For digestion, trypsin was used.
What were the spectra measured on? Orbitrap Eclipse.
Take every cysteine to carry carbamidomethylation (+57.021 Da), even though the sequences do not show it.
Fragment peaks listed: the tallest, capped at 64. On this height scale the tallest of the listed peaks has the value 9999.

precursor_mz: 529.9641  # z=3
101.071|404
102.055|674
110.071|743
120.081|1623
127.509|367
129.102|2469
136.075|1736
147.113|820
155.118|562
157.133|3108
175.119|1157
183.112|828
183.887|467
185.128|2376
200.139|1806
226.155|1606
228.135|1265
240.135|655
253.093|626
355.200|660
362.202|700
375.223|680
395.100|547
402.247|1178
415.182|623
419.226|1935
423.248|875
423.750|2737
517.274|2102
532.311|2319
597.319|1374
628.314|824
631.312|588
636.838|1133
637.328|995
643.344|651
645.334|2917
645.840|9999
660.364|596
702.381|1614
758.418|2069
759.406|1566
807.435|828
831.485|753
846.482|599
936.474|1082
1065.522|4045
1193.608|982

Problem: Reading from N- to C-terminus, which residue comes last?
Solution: That is lysine (K).

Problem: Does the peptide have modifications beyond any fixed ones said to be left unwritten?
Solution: No, none.

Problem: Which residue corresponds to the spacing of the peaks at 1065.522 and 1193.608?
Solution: The distance between the peaks is 128.086, which fits the residue mass of lysine (K), 128.095.

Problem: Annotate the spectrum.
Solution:
ion	m/z
y1	147.113
y3	362.202
y4	419.226
y5	532.311
y6	660.364
y7	807.435
y8	936.474
y9	1065.522
y10	1193.608
y10²⁺	597.319
y11²⁺	645.840
y12²⁺	702.381
b2	185.128
y1-H2O	129.102
y6-NH3	643.344
y11-H2O²⁺	636.838
y11-NH3²⁺	637.328
a2	157.133
PK internal	226.155
PKE internal	355.200
PKEEF internal	631.312
imm(Q)	101.071
imm(E)	102.055
imm(F)	120.081

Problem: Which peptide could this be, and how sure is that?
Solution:
  LAIPKEEFQLGNTK	99%

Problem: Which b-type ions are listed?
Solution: b2.